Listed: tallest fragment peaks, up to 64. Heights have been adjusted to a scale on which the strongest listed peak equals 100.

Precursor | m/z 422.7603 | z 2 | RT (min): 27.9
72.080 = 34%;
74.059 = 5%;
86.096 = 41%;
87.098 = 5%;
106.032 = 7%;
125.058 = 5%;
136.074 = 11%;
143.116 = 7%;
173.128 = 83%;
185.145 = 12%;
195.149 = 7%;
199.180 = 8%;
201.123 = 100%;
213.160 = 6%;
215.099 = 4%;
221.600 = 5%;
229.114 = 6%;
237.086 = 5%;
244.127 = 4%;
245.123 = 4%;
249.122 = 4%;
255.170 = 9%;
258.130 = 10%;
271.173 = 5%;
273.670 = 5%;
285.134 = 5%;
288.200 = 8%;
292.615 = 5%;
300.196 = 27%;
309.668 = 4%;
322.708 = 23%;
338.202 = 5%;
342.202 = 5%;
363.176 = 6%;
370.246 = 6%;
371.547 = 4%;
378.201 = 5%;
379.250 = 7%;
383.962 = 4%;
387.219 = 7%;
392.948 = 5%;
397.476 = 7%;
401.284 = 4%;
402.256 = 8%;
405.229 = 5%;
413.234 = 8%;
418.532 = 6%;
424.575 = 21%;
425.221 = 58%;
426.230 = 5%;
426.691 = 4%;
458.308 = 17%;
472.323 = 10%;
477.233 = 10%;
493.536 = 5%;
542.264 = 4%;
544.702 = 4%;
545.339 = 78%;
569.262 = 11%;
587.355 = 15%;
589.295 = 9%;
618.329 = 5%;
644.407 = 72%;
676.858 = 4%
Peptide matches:
1. SLVSGILR: probable, 90%
PTMs: none | Elemental formula: C37H69N11O11 | Precursor error: -13.9 ppm | Share of listed intensity explained: 60% | Cleavages seen: 6 of 7 | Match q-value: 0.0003 | Protein's organism: Methylotuvimicrobium alcaliphilum | Precursor neutral mass: 843.506 Da | Residues the ladder does not order: L7-R8
Matched peaks: [(288.200, "y2"), (401.284, "y3"), (458.308, "y4"), (545.339, "y5"), (644.407, "y6"), (322.708, "y6²⁺"), (379.250, "y7²⁺"), (201.123, "b2"), (300.196, "b3"), (387.219, "b4"), (271.173, "y2-NH3"), (370.246, "y7-H2O²⁺"), (426.230, "b5-H2O"), (173.128, "a2"), (213.160, "internal LV"), (244.127, "internal VSG"), (72.080, "immonium V"), (86.096, "immonium L/I"), (87.098, "immonium L/I M+1")]

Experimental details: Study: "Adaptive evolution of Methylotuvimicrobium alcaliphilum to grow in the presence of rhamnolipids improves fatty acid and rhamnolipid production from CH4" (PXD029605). The sample was obtained from Methylotuvimicrobium alcaliphilum 20Z. Batch cultures in 10 ml Pi medium (3% NaCl) under methane:air at 30°C; cells harvested at 24 and 48 h, stored at −80°C; whole-proteome digestion and LC-MS/MS per published protocol; label-free NSAF quantification. Sample conditions: material: cells; medium: Pi medium with methane. The peptides come from proteins digested with trypsin. The instrument was 6550 iFunnel Q-TOF LC/MS.